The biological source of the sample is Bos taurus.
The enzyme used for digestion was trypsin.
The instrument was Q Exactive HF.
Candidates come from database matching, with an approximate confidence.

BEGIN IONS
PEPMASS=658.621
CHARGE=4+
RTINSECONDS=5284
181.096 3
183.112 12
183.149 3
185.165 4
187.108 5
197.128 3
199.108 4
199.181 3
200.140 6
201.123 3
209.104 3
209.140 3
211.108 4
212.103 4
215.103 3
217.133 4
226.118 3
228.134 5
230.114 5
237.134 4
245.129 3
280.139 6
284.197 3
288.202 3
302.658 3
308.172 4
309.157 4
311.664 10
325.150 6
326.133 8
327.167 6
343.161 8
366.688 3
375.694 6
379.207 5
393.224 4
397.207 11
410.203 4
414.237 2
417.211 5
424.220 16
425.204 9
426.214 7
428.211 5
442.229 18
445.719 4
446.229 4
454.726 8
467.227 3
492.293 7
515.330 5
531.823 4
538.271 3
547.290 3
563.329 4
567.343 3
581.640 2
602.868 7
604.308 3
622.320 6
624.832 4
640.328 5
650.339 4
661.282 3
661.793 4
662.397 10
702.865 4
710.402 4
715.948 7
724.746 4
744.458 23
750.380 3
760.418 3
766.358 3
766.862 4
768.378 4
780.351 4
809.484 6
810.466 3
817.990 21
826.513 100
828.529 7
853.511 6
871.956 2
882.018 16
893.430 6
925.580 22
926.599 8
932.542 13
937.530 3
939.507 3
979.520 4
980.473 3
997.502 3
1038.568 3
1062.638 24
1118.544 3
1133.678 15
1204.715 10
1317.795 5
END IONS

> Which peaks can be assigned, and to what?
- y7, 826.513
- y9, 1062.638
- y14(2+), 744.458
- y8, 925.580
- y15(2+), 817.990
- b4, 442.229
- y17(2+), 882.018
- b4-H2O, 424.220
- y10, 1133.678
- y18(2+), 932.542
- y11, 1204.715
- b4-NH3, 425.204
- b3-NH3, 326.133
- b3, 343.161
- y13(2+), 715.948
- a2, 200.140
- b6-H2O, 622.320
- y16(2+), 853.511
- y7-NH3, 809.484
- internal PTQ, 327.167
- b3-H2O, 325.150
- internal AAH, 280.139
- y12, 1317.795
- internal AAHV, 379.207
- internal TQ, 230.114
- b6, 640.328
- b2, 228.134
- internal PTQT, 428.211
- y4, 515.330
- internal VD-CO, 187.108
- internal PTQ-H2O, 309.157
- y9(2+), 531.823
- internal TQ-H2O, 212.103
- internal AHV, 308.172
- internal LAAH, 393.224
- internal PT, 199.108
- internal HV, 237.134
- b2-NH3, 211.108
- internal HV-CO, 209.140
- internal GIL, 284.197
- b10, 997.502
- y2, 288.202
- b10-NH3, 980.473
- b7-H2O, 750.380
- internal VP, 197.128
- internal AH, 209.104
- internal VD, 215.103
- y10(2+), 567.343
- internal PT-H2O, 181.096
- a4, 414.237

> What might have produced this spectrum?
QVDVPTQTGAFGILAAHVPTLQVLR
Confidence: near certain

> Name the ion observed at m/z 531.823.
That's y9(2+) at m/z 531.823, in other words the last 9 residues (HVPTLQVLR), charge 2+.

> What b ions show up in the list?
b2, b3, b4, b6 and b10.

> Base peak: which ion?
m/z 826.513 is labelled y7, which refers to the last 7 residues (PTLQVLR), charge 1+.